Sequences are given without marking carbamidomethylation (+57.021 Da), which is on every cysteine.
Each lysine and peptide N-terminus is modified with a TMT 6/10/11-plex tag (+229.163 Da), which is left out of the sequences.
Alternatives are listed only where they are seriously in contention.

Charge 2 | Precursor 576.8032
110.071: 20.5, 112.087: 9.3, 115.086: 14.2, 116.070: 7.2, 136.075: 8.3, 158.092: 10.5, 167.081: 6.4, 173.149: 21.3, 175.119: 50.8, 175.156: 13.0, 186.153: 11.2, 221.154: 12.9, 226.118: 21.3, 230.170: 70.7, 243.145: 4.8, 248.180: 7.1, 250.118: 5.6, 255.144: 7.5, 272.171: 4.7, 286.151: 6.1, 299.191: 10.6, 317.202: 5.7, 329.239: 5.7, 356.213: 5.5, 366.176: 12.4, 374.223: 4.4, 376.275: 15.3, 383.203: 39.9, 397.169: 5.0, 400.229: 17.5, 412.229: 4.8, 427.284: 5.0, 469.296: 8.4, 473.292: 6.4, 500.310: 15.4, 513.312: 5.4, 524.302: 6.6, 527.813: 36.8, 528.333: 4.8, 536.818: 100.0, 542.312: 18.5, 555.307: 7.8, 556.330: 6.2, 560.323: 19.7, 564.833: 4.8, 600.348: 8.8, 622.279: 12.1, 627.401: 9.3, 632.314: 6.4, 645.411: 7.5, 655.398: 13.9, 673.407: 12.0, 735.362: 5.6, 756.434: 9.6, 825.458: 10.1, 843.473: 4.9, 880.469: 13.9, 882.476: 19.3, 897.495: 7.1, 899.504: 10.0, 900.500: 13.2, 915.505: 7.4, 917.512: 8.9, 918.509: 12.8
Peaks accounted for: 175.119 [y1], 400.229 [y3], 513.312 [y4], 600.348 [y5], 756.434 [y7], 397.169 [b1], 158.092 [y1-NH3], 286.151 [y2-NH3], 383.203 [y3-NH3], 356.213 [b2-H3PO4], 542.312 [b4-H3PO4], 622.279 [b4-H2O], 655.398 [b5-H3PO4], 735.362 [b5-H2O], 527.813 [precursor-H3PO4++], 112.087 [imm R-NH3], 230.170 [cleaved tag]
Likeliest peptide: S[Phospho]GVSLPQR
Assignment confidence: strong, 90%
Next best: SGVS[Phospho]LPQR [very weak, 10%]
PTMs: phosphorylation on S1
Molecular formula: C43[13C]4H83N13[15N]O17P
Calculated monoisotopic mass: 1151.5903 Da
Intensity explained: 37%
Source protein: Protein AHNAK2 (AHNAK2, Q8IVF2)
Precursor neutral mass: 1151.592 Da
Order not shown by the fragments: G2-V3, P6-Q7

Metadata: Source organism: Homo sapiens. Sample conditions: material: biliary tract cancer cells; strain: KKU-100; time: 15 min; extract: Fe(III)-IMAC phosphopeptide enrichment. Proteins were digested with trypsin. Mass spectrometer used: Q Exactive.